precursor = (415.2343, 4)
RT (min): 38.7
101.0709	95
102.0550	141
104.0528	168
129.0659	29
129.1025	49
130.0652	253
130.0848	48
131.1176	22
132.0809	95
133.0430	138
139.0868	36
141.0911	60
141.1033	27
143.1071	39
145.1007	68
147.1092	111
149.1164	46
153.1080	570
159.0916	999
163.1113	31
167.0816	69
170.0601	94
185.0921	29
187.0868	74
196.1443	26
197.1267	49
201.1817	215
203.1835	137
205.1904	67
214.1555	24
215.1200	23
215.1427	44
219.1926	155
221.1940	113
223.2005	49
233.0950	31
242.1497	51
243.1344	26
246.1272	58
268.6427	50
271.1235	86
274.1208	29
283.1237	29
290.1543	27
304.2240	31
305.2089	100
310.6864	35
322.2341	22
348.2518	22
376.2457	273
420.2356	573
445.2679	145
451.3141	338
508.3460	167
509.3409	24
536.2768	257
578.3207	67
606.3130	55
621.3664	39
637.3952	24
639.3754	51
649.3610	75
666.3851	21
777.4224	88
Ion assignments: Imm-Q (101.07) | Imm-E (102.06) | Imm-M (104.05) | Imm-C(cam) (133.04) | cleaved tag (305.21) | a1 (348.25) | b1 (376.25) | y1 (451.31) | b2 (536.28) | a3 (621.37) | y3 (639.38) | b3 (649.36) | b4 (777.42)
Shortlist:
#1 [+304.2054]-AC[+57.0215]LQIEMGK[+304.2054], probability 99%
Modifications: an iTRAQ 8-plex tag on the N-terminus, carbamidomethylation on C2 and an iTRAQ 8-plex tag on K9 | Theoretical neutral mass: 1656.9153 Da | Mass error: -4.3 ppm | Matched intensity: 26% | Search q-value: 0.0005 | Precursor neutral mass: 1656.908 Da

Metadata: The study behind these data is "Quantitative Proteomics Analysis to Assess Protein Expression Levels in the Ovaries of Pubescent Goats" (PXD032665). The sample comes from Capra hircus. Recorded for this sample: strain: Anhui white goat; material: ovary; itraq mix: prepubertal and pubertal ovaries. Cleaved with trypsin. Mass spectrometer: Q Exactive HF.